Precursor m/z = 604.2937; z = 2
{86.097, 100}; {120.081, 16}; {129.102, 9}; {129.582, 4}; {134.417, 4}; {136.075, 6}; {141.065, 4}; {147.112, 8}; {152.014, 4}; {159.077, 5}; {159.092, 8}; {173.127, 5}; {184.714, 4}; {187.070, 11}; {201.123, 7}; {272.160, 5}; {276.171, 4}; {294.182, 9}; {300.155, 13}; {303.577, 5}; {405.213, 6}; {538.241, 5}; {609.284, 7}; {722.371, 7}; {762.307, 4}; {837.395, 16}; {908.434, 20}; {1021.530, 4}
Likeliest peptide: ADIAN[Deamidated]LADEFK, 99%
PTMs: deamidation on N5; Formula: C53H82N12O20; Mass error: -3.3 ppm; Backbone bonds with an ion: 7 of 10; Organism: Bos taurus; Order not shown by the fragments: A1-D2, A7-E9
Assignments:
86.097  L/I immonium
120.081  F immonium
129.102  y1-H2O
147.112  y1
159.077  a2
187.070  b2
272.160  a3
276.171  y2-H2O
294.182  y2
300.155  b3
405.213  y3-H2O
609.284  y5
722.371  y6
837.395  y7
908.434  y8
1021.530  y9

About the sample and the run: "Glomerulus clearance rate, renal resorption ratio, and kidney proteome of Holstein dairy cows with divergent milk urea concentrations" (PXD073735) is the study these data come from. This one is from Bos taurus. Experimental condition: strain: German Holstein; material: kidney cortex and medulla; medium: total mixed ration, 15% crude protein. Peptides were generated by digestion with trypsin. Spectra were acquired on Q Exactive HF.